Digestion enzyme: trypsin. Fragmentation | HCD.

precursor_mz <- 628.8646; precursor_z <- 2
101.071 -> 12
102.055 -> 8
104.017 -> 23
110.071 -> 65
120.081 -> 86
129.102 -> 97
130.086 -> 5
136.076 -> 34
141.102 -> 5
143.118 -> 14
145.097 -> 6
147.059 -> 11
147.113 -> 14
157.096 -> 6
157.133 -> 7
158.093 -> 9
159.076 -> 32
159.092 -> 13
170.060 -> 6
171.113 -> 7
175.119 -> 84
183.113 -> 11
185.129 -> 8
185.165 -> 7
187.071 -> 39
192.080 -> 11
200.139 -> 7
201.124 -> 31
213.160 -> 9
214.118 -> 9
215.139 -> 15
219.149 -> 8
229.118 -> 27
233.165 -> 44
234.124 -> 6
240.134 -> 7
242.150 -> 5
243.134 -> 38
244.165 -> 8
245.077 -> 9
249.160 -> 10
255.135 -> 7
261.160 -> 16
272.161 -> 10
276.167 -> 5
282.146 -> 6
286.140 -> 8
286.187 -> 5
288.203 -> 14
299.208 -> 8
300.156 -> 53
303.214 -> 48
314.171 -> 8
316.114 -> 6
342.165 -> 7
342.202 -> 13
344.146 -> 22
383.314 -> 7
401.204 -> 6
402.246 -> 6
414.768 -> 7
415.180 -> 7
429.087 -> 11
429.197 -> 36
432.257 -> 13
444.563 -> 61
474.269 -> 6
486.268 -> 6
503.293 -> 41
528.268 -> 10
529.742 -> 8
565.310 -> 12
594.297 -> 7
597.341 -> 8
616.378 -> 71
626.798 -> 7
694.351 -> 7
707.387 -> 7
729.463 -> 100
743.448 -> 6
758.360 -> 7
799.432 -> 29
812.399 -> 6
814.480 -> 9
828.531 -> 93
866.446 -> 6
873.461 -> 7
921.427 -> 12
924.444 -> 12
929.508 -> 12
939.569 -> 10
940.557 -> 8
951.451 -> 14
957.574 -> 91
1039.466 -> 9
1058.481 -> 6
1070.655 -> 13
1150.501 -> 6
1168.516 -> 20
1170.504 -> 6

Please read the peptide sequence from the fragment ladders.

For the precursor at m/z 628.8646 in charge state 2+, the neutral mass is 1255.715 Da.

y-ion series, C-terminus onward, starting at 19.018 (water plus a proton):
y1 175.119: +156.101 = R
y2 303.214: +128.095 = K
y3 432.257: +129.043 = E
y4 503.293: +71.036 = A
y5 616.378: +113.085 = L/I
y6 729.463: +113.085 = L/I
y7 828.531: +99.068 = V
y8 957.574: +129.043 = E
y9 1070.655: +113.081 = L/I
The last y ion falls 186.07 short of MH+, which corresponds to maybe W, or A + D, or E + G; order not shown

b-ion series, N-terminus onward, starting at 1.007 (a proton):
b 187.071: +186.064 = maybe W, or A + D, or E + G; order not shown
b 300.156: +113.085 = L/I
b 429.197: +129.041 = E
b 528.268: +99.071 = V

What the steps support is (186.064 Da)LEVLLAEKR; they leave the rest open. L = Leu or Ile.

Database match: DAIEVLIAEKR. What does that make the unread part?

186.064 = DA (calculated 186.064)
Calculated mass 1255.714 Da; observed 1255.715 Da.

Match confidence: 99%
Fragment annotation: immonium E 102.055, AI-CO internal 157.133, y1-NH3 158.093, a2 159.076, y1 175.119, AI internal 185.129, VL-CO internal 185.165, b2 187.071, EV-CO internal 201.124, VL internal 213.160, IE-CO internal 215.139, EV internal 229.118, IE internal 243.134, a3 272.161, b3-H2O 282.146, y2-NH3 286.187, b3 300.156, y2 303.214, AIE internal 314.171, IEV internal 342.202, a4 401.204, y7^2 414.768, b4 429.197, y3 432.257, y4-NH3 486.268, y4 503.293, b5 528.268, y5 616.378, y6 729.463, y7 828.531, y8-H2O 939.569, y8 957.574, y9 1070.655